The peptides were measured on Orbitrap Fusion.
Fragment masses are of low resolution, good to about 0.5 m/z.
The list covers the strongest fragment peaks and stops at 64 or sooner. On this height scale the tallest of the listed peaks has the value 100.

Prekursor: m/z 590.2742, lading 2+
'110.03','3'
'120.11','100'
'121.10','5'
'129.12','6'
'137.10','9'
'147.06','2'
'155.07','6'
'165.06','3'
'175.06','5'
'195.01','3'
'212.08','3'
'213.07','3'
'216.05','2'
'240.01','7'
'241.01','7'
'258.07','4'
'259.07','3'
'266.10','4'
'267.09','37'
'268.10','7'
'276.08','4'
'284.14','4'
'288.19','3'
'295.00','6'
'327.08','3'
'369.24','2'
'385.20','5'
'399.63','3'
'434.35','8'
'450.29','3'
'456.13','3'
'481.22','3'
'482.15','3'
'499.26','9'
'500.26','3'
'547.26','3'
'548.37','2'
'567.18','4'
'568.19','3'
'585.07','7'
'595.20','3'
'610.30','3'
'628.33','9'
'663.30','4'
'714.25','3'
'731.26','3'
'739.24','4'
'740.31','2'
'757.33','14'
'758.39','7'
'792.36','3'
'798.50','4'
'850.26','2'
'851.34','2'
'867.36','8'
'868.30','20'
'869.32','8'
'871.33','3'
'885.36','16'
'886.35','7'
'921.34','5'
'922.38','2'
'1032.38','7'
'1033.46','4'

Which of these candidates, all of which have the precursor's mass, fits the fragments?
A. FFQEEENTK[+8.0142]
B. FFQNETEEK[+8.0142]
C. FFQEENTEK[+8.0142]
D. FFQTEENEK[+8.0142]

Option C.

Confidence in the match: 99%
Fragment matches: 137.10 -> y1-H2O, 155.07 -> y1, 266.10 -> y2-H2O, 267.09 -> a2, 284.14 -> y2, 385.20 -> y3, 481.22 -> y4-H2O, 499.26 -> y4, 500.26 -> y4 M+1, 610.30 -> y5-H2O, 628.33 -> y5, 663.30 -> b5-H2O, 739.24 -> y6-H2O, 757.33 -> y6, 758.39 -> y6 M+1, 867.36 -> y7-H2O, 868.30 -> y7-NH3, 869.32 -> y7-NH3 M+1, 885.36 -> y7, 886.35 -> y7 M+1, 1032.38 -> y8, 1033.46 -> y8 M+1